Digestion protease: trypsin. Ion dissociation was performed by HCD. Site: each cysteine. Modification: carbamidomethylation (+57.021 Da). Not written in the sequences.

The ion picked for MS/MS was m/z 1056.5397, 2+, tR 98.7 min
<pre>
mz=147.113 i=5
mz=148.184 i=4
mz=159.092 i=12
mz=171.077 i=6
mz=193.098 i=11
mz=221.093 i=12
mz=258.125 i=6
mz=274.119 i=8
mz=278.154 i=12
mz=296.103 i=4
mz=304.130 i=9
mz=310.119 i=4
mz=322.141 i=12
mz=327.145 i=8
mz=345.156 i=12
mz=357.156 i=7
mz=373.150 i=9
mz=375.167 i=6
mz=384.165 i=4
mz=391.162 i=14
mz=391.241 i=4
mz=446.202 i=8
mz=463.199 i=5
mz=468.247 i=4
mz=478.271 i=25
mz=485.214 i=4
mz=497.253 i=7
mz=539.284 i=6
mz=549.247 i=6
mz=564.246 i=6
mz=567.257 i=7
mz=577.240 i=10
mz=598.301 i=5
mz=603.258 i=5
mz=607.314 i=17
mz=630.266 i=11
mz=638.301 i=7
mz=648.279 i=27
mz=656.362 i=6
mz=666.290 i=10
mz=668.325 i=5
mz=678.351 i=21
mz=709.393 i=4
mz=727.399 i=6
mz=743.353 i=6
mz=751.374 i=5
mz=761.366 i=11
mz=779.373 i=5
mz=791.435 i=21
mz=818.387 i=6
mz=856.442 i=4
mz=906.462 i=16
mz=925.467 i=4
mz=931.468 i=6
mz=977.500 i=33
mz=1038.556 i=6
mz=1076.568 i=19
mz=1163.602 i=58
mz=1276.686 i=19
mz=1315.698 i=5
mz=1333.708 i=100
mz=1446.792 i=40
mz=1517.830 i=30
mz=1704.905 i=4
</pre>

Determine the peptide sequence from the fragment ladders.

Converting the precursor at m/z 1056.5397 (2+) to neutral mass gives 2111.065 Da.

y ladder from the C-terminus, baseline water + proton = 19.018:
y1 147.113: +128.095 = K
y2 278.154: +131.041 = M
y3 391.241: +113.087 = L/I
y4 478.271: +87.030 = S
y5 607.314: +129.043 = E
y6 678.351: +71.037 = A
y7 791.435: +113.084 = L/I
y8 906.462: +115.027 = D
y9 977.500: +71.038 = A
y10 1076.568: +99.068 = V
y11 1163.602: +87.034 = S
y12 1276.686: +113.084 = L/I
y13 1333.708: +57.022 = G
y14 1446.792: +113.084 = L/I
y15 1517.830: +71.038 = A
From the final y ion to the whole peptide (MH+): 594.24 = residues not identified by this step

Here is the b series, read from the N-terminus and starting from a proton (1.007):
b2 221.093: +220.086 = possibly G + Y
b3 322.141: +101.048 = T
b(n) 666.290: +344.149 = residues not identified by this step
b(n) 779.373: +113.083 = L/I

Across the two ladders, b 322.141 to the complement of y 1517.830: 273.11 = possibly C(+57.02) + L/I, or S + W

Reading, N- to C-terminus: <gap 220.086>T<gap 273.11>ALGLSVADLAESLMK (unresolved stretches are given as masses). L = Leu or Ile.

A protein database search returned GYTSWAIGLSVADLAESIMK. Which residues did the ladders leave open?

GY weighs 220.085, for the gap of 220.086.
SW weighs 273.111, for the gap of 273.11.
Its calculated mass is 2111.061 Da, and the precursor gives 2111.065.

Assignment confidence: 0.99
Matched peaks:
- y1, 147.113
- imm. W, 159.092
- a2, 193.098
- b2, 221.093
- internal WA, 258.125
- internal SW, 274.119
- y2, 278.154
- b3-H2O, 304.130
- b3, 322.141
- internal SWA-H2O, 327.145
- internal SWA, 345.156
- internal TSW-H2O, 357.156
- internal TSW, 375.167
- b4-H2O, 391.162
- y3, 391.241
- internal TSWA, 446.202
- y4, 478.271
- b5-H2O, 577.240
- y5, 607.314
- b6-H2O, 648.279
- b6, 666.290
- y6, 678.351
- a7, 751.374
- b7-H2O, 761.366
- b7, 779.373
- y7, 791.435
- b8-H2O, 818.387
- y8, 906.462
- b9-H2O, 931.468
- y9, 977.500
- y10, 1076.568
- y11, 1163.602
- y12, 1276.686
- y13-H2O, 1315.698
- y13, 1333.708
- y14, 1446.792
- y15, 1517.830